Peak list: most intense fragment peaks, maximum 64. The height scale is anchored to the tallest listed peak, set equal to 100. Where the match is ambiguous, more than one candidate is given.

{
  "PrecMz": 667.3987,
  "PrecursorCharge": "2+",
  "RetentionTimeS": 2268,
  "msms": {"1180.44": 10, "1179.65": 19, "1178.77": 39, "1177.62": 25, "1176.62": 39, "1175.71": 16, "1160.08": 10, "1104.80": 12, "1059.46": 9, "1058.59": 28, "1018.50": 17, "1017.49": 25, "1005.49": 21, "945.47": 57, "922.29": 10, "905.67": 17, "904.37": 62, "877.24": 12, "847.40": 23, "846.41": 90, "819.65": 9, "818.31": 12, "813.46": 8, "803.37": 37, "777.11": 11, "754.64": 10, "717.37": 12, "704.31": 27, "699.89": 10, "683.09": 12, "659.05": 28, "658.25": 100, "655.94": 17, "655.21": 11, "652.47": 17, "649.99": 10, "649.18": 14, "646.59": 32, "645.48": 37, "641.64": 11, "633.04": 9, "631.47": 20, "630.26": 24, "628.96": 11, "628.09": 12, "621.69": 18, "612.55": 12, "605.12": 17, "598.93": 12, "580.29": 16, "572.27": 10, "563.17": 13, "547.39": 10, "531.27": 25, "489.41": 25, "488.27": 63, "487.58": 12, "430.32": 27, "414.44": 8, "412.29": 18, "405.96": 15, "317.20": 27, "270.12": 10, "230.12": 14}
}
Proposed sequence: [TMT6plex]-SLTVSEVLTR
Estimated probability: 0.99
Mods: a TMT 6/10/11-plex tag on the N-terminus
Monoisotopic mass: 1332.7816 Da
Matched intensity: 50%
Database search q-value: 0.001
Protein: Leucine zipper protein 1 (LUZP1, Q86V48)
Position in protein: 996-1005
Organism: Homo sapiens
Neutral mass: 1332.783 Da
Stretches of unproven order: T9-R10
Fragment matches:
* 317.20 = b1
* 412.29 = b2-H2O
* 430.32 = b2
* 488.27 = y4
* 489.41 = y4 isotope
* 531.27 = b3
* 630.26 = b4
* 658.25 = precursor-H2O^2+
* 704.31 = y6
* 717.37 = b5
* 803.37 = y7
* 846.41 = b6
* 847.40 = b6 isotope
* 904.37 = y8
* 945.47 = b7
* 1017.49 = y9
* 1018.50 = y9 isotope
* 1058.59 = b8
* 1059.46 = b8 isotope

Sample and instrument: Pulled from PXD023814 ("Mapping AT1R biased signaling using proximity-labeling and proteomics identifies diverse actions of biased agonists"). The sample analysed here came from Homo sapiens. Sample details: material: cells (streptavidin-enriched proximity-labeled proteins); genotype: doxycycline-inducible AT1R-APEX overexpression; extract: biotin-streptavidin enrichment; method: TMT multiplexed labeling, Orbitrap. Proteins were digested with trypsin. Fragmentation type: CID. Expect fragment mass errors of up to 0.5 m/z.